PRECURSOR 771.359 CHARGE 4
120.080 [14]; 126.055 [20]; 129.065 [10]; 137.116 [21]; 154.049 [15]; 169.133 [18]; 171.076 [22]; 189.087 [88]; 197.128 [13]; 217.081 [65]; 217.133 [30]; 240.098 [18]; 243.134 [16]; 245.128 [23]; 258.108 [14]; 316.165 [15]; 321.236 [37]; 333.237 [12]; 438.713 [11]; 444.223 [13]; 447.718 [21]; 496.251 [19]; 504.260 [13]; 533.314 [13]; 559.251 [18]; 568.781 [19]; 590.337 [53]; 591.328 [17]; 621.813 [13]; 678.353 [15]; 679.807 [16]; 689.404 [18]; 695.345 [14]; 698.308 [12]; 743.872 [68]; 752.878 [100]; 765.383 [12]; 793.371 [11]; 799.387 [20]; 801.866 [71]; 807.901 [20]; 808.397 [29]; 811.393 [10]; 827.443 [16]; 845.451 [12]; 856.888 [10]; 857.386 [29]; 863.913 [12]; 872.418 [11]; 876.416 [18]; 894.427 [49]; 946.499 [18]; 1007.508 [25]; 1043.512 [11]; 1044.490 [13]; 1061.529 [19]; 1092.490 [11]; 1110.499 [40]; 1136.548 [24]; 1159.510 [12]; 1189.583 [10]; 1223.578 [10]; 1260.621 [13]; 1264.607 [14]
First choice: SEPVK[Label:13C(6)15N(2)]EESSELEQPFAQDTS[Phospho]SVGPDR[Label:13C(6)15N(4)]K[Label:13C(6)15N(2)] [weak, 45%]; or SEPVK[Label:13C(6)15N(2)]EESSELEQPFAQDTSS[Phospho]VGPDR[Label:13C(6)15N(4)]K[Label:13C(6)15N(2)] [weak, 45%]
Same sequence; the site is what is uncertain.
Observed mass: 3081.407 Da
Fragment ions for the first candidate: 321.236 y2; 533.314 y4; 590.337 y5; 689.404 y6; 1044.490 y9; 1159.510 y10; 679.807 y12 2+; 801.866 y14 2+; 217.081 b2; 678.353 b6; 894.427 b8; 447.718 b8 2+; 1110.499 b10; 1223.578 b11; 137.116 y1-H2O; 845.451 y8-H3PO4; 946.499 y9-H3PO4; 1061.529 y10-H3PO4; 1189.583 y11-H3PO4; 1260.621 y12-H3PO4; 752.878 y14-H3PO4 2+; 856.888 y15-H2O 2+; 857.386 y15-NH3 2+; 876.416 b8-H2O; 438.713 b8-H2O 2+; 1092.490 b10-H2O; 189.087 a2; 169.133 int. PV-CO; 197.128 int. PV; 217.133 int. PF-CO; 240.098 int. EQ-H2O; 243.134 int. EL; 245.128 int. PF; 258.108 int. EQ; 316.165 int. PFA; 333.237 int. PVK[Label:13C(6)15N(2)]; 444.223 int. QPFA; 559.251 int. PFAQD; 591.328 int. PVK[Label:13C(6)15N(2)]EE; 120.080 imm F

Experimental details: This sample is of Homo sapiens origin. Measured on Orbitrap Fusion.